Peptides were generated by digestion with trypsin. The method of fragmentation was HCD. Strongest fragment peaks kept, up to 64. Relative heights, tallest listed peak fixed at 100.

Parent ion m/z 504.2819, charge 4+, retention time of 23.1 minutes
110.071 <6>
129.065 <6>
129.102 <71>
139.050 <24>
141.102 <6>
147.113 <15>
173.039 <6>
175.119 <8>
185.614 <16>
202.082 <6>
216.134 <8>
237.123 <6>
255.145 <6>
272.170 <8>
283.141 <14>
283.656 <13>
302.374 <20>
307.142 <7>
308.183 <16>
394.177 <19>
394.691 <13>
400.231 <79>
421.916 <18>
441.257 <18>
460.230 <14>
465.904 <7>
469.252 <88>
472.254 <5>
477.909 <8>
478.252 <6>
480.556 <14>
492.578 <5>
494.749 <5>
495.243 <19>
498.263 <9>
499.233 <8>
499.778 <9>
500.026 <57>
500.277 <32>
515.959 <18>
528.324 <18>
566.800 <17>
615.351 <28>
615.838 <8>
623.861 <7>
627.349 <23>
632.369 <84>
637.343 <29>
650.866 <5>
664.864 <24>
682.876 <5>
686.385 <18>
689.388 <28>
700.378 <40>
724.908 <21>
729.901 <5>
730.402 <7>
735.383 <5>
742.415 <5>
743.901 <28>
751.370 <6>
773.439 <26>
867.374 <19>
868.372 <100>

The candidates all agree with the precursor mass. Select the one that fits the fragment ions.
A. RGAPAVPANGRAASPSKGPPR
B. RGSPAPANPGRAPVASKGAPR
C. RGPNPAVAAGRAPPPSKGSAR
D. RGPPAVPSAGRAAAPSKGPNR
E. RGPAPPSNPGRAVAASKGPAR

Answer: B
Matched ions (b and y): 2 for A, 20 for B, 2 for C, 1 for D and 9 for E.

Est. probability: 0.99
Explained peaks: y(1) (175.12); y(2) (272.17); y(4) (400.23); y(5) (528.32); y(6) (615.35); y(6)^2 (308.18); y(7) (686.39); y(13)^2 (632.37); y(13)^3 (421.92); y(14)^2 (689.39); y(15)^2 (724.91); y(16)^2 (773.44); y(16)^3 (515.96); b(5) (469.25); b(6)^2 (283.66); b(7) (637.34); b(12)^2 (566.80); b(14)^2 (664.86); b(15)^2 (700.38); b(16)^2 (743.90); y(2)-NH3 (255.15); y(13)-NH3^2 (623.86); b(16)-NH3^2 (735.38); a(5) (441.26); prec-H2O^4 (499.78); prec-NH3^4 (500.03); int. GA (129.07); int. SK (216.13); int. PAN (283.14); prec-NH3^4 13C (500.28)